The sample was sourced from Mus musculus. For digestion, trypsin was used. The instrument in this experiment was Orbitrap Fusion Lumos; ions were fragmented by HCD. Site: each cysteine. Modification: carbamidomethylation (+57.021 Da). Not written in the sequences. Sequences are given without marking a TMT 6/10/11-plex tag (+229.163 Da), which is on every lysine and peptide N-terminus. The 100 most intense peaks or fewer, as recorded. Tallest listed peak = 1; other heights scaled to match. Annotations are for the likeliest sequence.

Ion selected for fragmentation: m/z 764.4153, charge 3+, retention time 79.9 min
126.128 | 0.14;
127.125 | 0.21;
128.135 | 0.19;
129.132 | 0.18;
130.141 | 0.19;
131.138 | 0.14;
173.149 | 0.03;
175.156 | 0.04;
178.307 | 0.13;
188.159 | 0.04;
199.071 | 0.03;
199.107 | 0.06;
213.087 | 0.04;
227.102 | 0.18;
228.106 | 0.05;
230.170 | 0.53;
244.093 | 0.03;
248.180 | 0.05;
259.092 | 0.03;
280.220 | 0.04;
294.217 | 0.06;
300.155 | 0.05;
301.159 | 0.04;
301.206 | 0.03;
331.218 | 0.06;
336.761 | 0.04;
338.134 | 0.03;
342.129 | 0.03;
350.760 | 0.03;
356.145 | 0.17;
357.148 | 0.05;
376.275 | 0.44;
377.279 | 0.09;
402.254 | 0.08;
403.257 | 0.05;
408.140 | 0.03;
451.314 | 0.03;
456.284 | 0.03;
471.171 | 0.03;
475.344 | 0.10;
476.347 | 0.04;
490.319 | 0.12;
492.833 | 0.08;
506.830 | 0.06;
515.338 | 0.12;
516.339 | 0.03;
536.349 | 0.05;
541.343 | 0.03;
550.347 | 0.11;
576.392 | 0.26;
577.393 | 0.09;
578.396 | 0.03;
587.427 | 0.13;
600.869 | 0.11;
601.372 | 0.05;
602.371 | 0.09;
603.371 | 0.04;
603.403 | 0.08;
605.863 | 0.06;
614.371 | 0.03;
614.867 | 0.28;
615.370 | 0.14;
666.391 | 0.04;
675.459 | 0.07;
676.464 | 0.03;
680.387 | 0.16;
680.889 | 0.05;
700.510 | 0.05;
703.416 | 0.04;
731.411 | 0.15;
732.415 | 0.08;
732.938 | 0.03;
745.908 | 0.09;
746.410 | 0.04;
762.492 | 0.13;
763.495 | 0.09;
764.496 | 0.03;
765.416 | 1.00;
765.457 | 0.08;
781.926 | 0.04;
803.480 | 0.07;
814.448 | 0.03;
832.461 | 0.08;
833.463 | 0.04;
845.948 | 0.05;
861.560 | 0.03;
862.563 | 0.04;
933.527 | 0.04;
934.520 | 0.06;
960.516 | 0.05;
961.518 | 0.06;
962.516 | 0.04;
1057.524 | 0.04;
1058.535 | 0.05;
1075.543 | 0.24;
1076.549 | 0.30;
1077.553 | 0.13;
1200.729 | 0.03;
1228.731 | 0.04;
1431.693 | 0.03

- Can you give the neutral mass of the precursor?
  From (m/z − 1.00728) × 3 we get 2290.224 Da.

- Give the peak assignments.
  376.275 y1 +K, 475.344 y2 +V, 576.392 y3 +T, 675.459 y4 +V, 762.492 y5 +S, 861.560 y6 +V, 331.218 b1 +T, 402.254 b2 +A, 515.338 b3 +L, 602.371 b4 +S, 731.411 b5 +E, 832.461 b6 +T, 960.516 b7 +Q, 1075.543 b8 +D, 814.448 b6-H2O, 703.416 a5, 338.134 int PEE-H2O, 342.129 int DPE, 356.145 int PEE, 471.171 int DPEE, 230.170 cleaved tag, 126.128 reporter ion, 127.125 reporter ion, 128.135 reporter ion, 129.132 reporter ion, 130.141 reporter ion, 131.138 reporter ion, 357.148 int PEE 13C, 377.279 y1 13C, 403.257 b2 13C, 476.347 y2 13C, 516.339 b3 13C, 577.393 y3 13C, 578.396 y3 13C2, 603.371 b4 13C, 676.464 y4 13C, 732.415 b5 13C, 763.495 y5 13C, 764.496 y5 13C2, 833.463 b6 13C, 1076.549 b8 13C, 1077.553 b8 13C2

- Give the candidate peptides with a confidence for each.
  TALSETQDPEEVSVTVK (high)

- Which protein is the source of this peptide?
  Clathrin heavy chain 1 (Cltc, Q68FD5), residues 977 to 993; number of other genes with the same peptide: 1.